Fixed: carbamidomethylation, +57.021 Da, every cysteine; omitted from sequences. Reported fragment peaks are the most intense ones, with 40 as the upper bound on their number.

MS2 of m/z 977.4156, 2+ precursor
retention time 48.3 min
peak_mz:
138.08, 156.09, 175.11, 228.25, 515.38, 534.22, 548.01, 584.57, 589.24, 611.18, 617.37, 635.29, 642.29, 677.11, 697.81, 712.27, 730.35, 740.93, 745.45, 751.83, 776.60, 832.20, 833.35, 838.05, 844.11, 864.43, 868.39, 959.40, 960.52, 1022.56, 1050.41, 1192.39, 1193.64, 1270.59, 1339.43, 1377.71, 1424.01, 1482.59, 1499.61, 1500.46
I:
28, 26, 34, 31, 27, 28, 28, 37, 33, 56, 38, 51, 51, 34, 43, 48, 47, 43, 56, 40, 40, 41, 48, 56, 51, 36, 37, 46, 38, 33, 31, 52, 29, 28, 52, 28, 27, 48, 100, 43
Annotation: 175.11 [y1], 515.38 [y4], 776.60 [y7], 833.35 [y8], 1192.39 [y11], 1339.43 [y12], 1499.61 [y13], 228.25 [b2], 1500.46 [y13 M+1]
Best match: LNQVCFDEDGSSSPQDR
Probability correct: 0.99
Mods: only the fixed ones
Molecular formula: C78H120N24O33S
Explained intensity: 26%
Neutral mass: 1952.817 Da
Residues whose order the peaks leave open: L1-N2, Q3-V4, D7-D9, P14-D16

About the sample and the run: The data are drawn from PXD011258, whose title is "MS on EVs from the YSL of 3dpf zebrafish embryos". Sampled organism(s): Danio rerio. The study characterises extracellular vesicles (exosomes) in zebrafish using CD63-pHluorin as a marker. EVs from cultured zebrafish fibroblasts were profiled first. Then EVs from dissociated 3 dpf embryos expressing CD63-pHluorin in the yolk syncytial layer were enriched by GFP-trap and compared with a background pull-down from non-expressing control embryos. Sample details: material: extracellular vesicles. Protein cleavage by trypsin. Fragmentation: HCD; instrument: LTQ Orbitrap. MS2 resolution: low (0.5 m/z tolerance).